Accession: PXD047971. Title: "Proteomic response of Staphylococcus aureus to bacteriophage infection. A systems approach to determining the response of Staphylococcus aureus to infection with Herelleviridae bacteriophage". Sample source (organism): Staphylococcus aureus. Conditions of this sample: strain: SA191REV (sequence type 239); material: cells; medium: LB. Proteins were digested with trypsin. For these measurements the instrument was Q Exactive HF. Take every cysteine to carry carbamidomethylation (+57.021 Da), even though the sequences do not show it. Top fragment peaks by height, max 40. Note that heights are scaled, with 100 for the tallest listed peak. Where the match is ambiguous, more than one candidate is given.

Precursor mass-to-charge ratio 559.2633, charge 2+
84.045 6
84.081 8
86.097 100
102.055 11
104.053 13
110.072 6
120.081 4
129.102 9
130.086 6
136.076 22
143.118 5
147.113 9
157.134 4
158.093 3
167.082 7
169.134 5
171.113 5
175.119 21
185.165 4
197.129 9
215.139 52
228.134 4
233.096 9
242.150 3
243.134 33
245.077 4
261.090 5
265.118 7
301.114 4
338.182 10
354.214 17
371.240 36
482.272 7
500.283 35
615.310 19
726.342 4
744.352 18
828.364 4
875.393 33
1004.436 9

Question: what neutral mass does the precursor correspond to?
(m/z − 1.00728) × 2 = 1116.512 Da.

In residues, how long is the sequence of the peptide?
9 amino acid residues.

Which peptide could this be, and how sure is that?
IEMEDEPVR
Confidence: 0.99
Also possible: none

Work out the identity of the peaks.
- 84.045: imm(E-H2O)
- 86.097: imm(L/I)
- 102.055: imm(E)
- 104.053: imm(M)
- 158.093: y1-NH3
- 169.134: int PV-CO
- 175.119: y1
- 197.129: int PV
- 215.139: a2
- 233.096: int EM-CO
- 243.134: b2
- 245.077: int ED
- 261.090: int EM
- 354.214: y3-NH3
- 371.240: y3
- 482.272: y4-H2O
- 500.283: y4
- 615.310: y5
- 726.342: y6-H2O
- 744.352: y6
- 875.393: y7
- 1004.436: y8

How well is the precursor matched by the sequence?
The error is -0.1 ppm, given a calculated m/z of 559.2633.

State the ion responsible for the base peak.
The ion at m/z 86.097 is imm(L/I), corresponding to the immonium ion of leucine or isoleucine.

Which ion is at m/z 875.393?
m/z 875.393 represents y7, namely the last 7 residues (MEDEPVR), charge 1+.